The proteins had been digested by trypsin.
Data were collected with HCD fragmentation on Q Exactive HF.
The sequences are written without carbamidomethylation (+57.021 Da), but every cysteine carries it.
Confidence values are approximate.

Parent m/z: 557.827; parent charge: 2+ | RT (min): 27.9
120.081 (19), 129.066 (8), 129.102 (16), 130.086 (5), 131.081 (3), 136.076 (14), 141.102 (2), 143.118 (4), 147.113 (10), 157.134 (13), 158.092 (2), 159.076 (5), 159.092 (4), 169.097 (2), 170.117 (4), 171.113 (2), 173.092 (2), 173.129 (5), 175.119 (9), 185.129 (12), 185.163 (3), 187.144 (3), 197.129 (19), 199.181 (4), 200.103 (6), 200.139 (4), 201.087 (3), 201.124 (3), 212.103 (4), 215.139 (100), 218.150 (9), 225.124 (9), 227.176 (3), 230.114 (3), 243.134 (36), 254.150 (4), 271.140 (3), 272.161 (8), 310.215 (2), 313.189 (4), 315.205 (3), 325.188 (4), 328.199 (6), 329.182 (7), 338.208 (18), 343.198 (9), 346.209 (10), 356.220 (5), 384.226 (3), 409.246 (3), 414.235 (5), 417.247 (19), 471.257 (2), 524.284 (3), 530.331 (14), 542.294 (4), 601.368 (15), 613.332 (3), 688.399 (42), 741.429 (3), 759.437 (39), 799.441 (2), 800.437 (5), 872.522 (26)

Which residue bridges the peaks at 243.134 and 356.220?
Observed 113.086, residue mass 113.084, matched to leucine or isoleucine (L/I).

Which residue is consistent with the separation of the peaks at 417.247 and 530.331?
The spacing comes out at 113.084. That corresponds to leucine or isoleucine (L/I), residue mass 113.084.

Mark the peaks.
147.113 → y1+ +K
218.150 → y2+ +A
346.209 → y3+ +Q
417.247 → y4+ +A
530.331 → y5+ +L
601.368 → y6+ +A
688.399 → y7+ +S
759.437 → y8+ +A
872.522 → y9+ +L
243.134 → b2+ +EI
356.220 → b3+ +L
129.102 → y1-H2O+
130.086 → y1-NH3+
200.139 → y2-H2O+
201.124 → y2-NH3+
328.199 → y3-H2O+
329.182 → y3-NH3+
741.429 → y8-H2O+
225.124 → b2-H2O+
338.208 → b3-H2O+
409.246 → b4-H2O+
215.139 → a2+
131.081 → int AS-CO
157.134 → int LA-CO
159.076 → int AS
185.129 → int LA
199.181 → int IL-CO
200.103 → int AQ
212.103 → int ASA-H2O
227.176 → int IL
230.114 → int ASA
254.150 → int LAS-H2O
271.140 → int AQA
272.161 → int LAS
313.189 → int LAQ
343.198 → int LASA
384.226 → int ALAQ

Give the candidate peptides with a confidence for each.
EILASALAQAK (very high)

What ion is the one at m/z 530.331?
That's y5+ at m/z 530.331, in other words the last 5 residues (LAQAK), charge 1+.

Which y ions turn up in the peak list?
y1, y2, y3, y4, y5, y6, y7, y8 and y9.

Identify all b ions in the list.
b2 and b3.